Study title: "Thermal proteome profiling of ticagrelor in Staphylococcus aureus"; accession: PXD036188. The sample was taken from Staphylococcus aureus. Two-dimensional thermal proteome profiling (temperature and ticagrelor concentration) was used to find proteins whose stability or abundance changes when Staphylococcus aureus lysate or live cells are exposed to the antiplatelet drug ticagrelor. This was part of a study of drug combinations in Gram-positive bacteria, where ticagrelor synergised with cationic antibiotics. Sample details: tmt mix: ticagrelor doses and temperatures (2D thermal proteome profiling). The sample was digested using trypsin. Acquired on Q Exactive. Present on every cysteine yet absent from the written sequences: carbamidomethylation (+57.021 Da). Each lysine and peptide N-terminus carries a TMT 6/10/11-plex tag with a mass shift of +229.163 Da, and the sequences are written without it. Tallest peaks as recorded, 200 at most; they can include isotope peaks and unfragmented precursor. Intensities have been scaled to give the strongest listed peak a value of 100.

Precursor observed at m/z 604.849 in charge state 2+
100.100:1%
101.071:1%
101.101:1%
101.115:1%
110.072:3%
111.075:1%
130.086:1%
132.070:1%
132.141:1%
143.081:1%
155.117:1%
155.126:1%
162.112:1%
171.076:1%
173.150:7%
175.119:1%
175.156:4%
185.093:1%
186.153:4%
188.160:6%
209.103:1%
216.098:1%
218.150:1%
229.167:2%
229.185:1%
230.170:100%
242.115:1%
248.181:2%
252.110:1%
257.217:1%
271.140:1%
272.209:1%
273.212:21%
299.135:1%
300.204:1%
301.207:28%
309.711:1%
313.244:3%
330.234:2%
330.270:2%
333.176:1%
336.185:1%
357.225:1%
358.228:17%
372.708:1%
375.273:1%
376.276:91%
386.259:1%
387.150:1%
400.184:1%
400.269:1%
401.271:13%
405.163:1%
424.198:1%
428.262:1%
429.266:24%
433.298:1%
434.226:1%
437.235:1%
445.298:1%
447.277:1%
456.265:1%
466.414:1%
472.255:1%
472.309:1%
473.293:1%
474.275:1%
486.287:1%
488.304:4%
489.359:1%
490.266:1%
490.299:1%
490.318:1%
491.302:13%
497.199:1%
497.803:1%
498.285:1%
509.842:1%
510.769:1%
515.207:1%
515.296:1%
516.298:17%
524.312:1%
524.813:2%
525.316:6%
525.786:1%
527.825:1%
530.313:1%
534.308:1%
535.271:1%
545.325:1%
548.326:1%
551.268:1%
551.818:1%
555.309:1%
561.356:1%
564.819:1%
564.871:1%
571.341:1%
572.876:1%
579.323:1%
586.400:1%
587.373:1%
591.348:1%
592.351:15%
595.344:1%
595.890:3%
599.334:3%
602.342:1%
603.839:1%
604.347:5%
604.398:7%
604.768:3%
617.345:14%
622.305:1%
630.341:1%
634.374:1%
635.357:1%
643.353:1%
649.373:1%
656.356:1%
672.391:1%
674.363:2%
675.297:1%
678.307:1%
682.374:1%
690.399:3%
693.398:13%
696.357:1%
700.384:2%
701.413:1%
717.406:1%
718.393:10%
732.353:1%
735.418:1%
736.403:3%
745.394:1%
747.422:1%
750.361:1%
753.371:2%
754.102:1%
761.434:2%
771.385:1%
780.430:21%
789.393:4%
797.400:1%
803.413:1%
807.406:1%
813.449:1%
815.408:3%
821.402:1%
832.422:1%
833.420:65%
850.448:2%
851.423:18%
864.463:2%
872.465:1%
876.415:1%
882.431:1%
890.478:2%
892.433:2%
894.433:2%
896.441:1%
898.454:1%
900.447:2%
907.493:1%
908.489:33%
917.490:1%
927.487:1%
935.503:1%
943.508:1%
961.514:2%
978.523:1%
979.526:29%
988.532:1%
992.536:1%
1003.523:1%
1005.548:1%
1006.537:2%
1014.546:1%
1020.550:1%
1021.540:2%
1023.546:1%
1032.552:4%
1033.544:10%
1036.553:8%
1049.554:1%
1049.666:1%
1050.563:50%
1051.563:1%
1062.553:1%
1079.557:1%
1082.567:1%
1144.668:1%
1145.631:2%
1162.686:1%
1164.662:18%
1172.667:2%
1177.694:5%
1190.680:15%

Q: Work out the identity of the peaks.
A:
- 230.170: cleaved tag
- 376.276: y1
- 833.420: b7
- 908.489: y7
- 301.207: b1
- 429.266: b3
- 780.430: y5
- 273.212: a1
- 358.228: b2
- 516.298: b4
- 592.351: y3
- 617.345: b5
- 401.271: a3
- 693.398: y4
- 491.302: y2
- 718.393: b6
- 488.304: a4
- 599.334: b5-H2O
- 815.408: b7-H2O
- 690.399: a6
- 330.234: a2
- 890.478: y7-H2O
- 700.384: b6-H2O
- 498.285: b4-H2O
- 473.293: y2-H2O
- 474.275: y2-NH3
- 216.098: internal GAS
- 405.163: internal STTD

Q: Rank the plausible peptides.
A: AGASTTDK (confidence 0.99)

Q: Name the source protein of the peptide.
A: Probable manganese-dependent inorganic pyrophosphatase (ppaC, P65752), residues 187 to 194.

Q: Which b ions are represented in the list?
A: b1, b2, b3, b4, b5, b6 and b7.

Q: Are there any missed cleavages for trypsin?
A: There are none.